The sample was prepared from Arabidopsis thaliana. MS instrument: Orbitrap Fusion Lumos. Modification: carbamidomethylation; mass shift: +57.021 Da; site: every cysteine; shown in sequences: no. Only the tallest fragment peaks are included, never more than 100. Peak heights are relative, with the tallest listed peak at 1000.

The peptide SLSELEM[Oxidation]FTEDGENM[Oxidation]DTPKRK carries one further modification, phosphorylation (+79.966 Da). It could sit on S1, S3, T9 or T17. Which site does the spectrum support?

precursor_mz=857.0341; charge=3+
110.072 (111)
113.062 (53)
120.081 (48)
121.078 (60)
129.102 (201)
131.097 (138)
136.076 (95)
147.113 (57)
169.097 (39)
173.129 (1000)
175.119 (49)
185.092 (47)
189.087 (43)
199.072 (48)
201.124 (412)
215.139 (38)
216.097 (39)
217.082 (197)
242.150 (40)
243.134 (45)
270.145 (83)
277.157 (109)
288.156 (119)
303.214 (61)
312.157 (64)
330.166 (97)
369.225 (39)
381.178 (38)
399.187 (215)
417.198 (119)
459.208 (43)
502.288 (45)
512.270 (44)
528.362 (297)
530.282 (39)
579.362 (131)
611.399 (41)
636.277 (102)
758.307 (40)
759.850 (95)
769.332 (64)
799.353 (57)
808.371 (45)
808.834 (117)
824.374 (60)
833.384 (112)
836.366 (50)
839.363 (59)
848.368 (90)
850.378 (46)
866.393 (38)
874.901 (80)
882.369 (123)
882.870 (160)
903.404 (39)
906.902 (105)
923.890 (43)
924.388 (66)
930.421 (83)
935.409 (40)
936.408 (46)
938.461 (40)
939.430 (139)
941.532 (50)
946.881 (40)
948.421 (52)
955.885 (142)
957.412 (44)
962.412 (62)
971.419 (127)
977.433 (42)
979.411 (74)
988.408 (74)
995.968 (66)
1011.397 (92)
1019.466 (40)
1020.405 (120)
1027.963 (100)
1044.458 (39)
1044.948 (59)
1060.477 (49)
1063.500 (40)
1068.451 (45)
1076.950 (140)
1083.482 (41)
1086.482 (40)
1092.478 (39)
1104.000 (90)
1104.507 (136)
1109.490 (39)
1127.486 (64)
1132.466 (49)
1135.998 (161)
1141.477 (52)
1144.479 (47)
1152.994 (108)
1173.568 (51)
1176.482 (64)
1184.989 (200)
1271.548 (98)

The modification is assigned to T17: SLSELEM[Oxidation]FTEDGENM[Oxidation]DT[Phospho]PKRK. It is T17, and not T9, that fits y10²⁺ at 636.277, y12²⁺ at 758.307 and y10 at 1271.548. Judged by y14²⁺ at 882.369, y15²⁺ at 955.885 and y17²⁺ at 1076.950, the fit is to T17 and not to S3. T17 accounts for b2 at 201.124, y15²⁺ at 955.885 and y19²⁺ at 1184.989, which S1 cannot do.

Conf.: confident, 99%
Annotated peaks: y1 147.113 | y2 303.214 | y4 528.362 | y10 1271.548 | y10²⁺ 636.277 | y12²⁺ 758.307 | y13²⁺ 808.834 | y14²⁺ 882.369 | y15²⁺ 955.885 | y16²⁺ 1020.405 | y17²⁺ 1076.950 | y18²⁺ 1141.477 | y19²⁺ 1184.989 | b2 201.124 | b3 288.156 | b4 417.198 | b5 530.282 | y1-H2O 129.102 | y5-H3PO4 611.399 | y8-NH3 1068.451 | y10-H3PO4 1173.568 | y13-H3PO4²⁺ 759.850 | y14-H3PO4²⁺ 833.384 | y14-CH4SO²⁺ 850.378 | y15-H3PO4²⁺ 906.902 | y15-CH4SO²⁺ 923.890 | y15-H2O²⁺ 946.881 | y16-CH4SO²⁺ 988.408 | y16-H2O²⁺ 1011.397 | y17-H3PO4²⁺ 1027.963 | y17-CH4SO²⁺ 1044.948 | y18-H3PO4²⁺ 1092.478 | y18-H2O²⁺ 1132.466 | y19-H3PO4²⁺ 1135.998 | y19-CH4SO²⁺ 1152.994 | y19-NH3²⁺ 1176.482 | b3-H2O 270.145 | b4-H2O 399.187 | b5-H2O 512.270 | a2 173.129 | a5 502.288 | SE-CO internal 189.087 | SE-H2O internal 199.072 | EL-CO internal 215.139 | SE internal 217.082 | EL internal 243.134 | LSE-H2O internal 312.157 | LSE internal 330.166 | SELE internal 459.208 | F immonium 120.081 | y14²⁺ iso1 882.870 | y15-CH4SO²⁺ iso1 924.388